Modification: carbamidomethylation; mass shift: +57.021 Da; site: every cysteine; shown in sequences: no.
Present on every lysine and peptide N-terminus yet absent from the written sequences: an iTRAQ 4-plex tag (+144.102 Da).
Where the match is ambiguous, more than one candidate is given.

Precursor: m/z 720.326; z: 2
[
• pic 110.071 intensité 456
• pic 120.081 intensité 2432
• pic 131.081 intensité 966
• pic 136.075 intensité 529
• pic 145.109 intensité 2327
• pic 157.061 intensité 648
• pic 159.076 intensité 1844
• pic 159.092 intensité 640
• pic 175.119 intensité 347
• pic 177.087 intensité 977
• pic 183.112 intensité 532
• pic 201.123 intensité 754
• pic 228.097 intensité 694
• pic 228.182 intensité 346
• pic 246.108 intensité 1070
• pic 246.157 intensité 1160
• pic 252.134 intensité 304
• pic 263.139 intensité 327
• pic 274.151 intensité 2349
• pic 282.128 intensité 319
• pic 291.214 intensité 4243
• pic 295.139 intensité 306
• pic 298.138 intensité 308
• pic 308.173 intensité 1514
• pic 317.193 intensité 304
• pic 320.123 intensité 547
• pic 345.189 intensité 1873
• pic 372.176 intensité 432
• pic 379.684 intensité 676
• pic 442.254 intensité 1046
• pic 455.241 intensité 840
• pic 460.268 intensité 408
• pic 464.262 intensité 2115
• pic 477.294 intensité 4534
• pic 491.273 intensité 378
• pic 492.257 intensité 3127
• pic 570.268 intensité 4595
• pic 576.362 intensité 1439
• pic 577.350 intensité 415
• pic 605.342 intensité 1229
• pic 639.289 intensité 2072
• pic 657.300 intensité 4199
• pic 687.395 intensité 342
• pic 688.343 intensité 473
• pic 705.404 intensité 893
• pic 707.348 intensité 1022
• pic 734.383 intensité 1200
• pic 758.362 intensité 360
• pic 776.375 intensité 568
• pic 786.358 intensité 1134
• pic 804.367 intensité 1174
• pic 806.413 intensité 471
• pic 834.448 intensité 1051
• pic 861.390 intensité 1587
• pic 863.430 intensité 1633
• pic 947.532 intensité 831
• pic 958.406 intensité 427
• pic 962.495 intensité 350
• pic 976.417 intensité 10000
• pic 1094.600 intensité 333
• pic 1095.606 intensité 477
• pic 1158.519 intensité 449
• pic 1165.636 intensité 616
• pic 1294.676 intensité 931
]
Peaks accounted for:
- y2 +AS, 177.087
- b1 +Y, 308.173
- b2 +F, 455.241
- b3 +D, 570.268
- b4 +S, 657.300
- b5 +F, 804.367
- b6 +G, 861.390
- b7 +D, 976.417
- y2-18, 159.076
- y3-18, 246.108
- b4-18, 639.289
- b5-18, 786.358
- b7-18, 958.406
- b9-18, 1158.519
- a5, 776.375
- internal-LS-18, 183.112
- internal-LS, 201.123
- internal-FGD, 320.123
- immonium F, 120.081
- immonium Y, 136.075
- cleaved tag, 145.109
Best hit: YFDSFGDLSSAS (confidence 99%)
PTMs: only the fixed ones | Molecular formula: C62[13C]3H90N13[15N]O23 | Monoisotopic mass: 1438.6374 Da | Explained intensity: 48% | Bonds covered: 8 of 11 | Cleavage: one end was not made by the enzyme | Order not fixed by the main ion series: L8-S10, A11-S12

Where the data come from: The specimen is from Mus musculus. The sample: material: sperm; itraq mix: Cmtm4 knockout and wild type. Cleavage enzyme: trypsin. MS instrument: Q Exactive.